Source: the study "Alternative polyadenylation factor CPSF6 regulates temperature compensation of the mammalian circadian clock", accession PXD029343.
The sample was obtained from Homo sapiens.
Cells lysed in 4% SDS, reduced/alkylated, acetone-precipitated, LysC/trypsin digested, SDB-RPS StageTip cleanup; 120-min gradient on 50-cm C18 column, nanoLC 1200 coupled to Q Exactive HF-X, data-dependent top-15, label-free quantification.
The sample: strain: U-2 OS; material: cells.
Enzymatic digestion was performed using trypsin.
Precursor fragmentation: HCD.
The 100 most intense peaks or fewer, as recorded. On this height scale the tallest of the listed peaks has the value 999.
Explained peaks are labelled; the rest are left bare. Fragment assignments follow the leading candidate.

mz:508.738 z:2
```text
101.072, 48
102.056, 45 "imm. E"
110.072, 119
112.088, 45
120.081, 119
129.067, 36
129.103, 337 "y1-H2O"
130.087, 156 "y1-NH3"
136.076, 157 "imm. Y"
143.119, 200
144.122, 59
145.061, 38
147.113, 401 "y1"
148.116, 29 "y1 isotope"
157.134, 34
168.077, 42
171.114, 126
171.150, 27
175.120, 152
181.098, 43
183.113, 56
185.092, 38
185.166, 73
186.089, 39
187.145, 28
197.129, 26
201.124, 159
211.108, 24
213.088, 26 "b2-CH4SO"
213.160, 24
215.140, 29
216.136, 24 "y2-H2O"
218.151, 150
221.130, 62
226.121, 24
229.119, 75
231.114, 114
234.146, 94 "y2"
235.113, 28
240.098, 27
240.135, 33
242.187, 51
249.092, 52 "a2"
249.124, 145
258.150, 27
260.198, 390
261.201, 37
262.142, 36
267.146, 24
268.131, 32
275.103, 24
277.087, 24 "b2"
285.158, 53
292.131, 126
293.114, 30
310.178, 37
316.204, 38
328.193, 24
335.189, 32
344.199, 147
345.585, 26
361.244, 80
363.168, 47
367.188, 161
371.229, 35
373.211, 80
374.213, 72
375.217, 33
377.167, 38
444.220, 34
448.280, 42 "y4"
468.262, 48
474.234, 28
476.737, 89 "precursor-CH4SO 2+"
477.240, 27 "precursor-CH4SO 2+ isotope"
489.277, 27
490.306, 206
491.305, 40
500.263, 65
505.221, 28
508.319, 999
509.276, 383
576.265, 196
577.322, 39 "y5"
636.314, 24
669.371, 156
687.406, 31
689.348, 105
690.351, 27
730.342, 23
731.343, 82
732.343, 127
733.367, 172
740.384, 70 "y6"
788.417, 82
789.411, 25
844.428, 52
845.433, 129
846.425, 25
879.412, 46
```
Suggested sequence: M[Oxidation]EYETLSK 99%
Modified residues: oxidation on M1
Chemical formula: C43H69N9O17S
Calculated monoisotopic mass: 1015.4532 Da
Explained intensity: 19%
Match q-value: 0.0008
Organism: Homo sapiens
Probably co-isolated: QGVPM[Oxidation]NSLR, charge 2, m/z 509.26; its peaks: y1 175.120, b2 186.089, b3 285.158, y4 489.277, y5 636.314, y6 733.367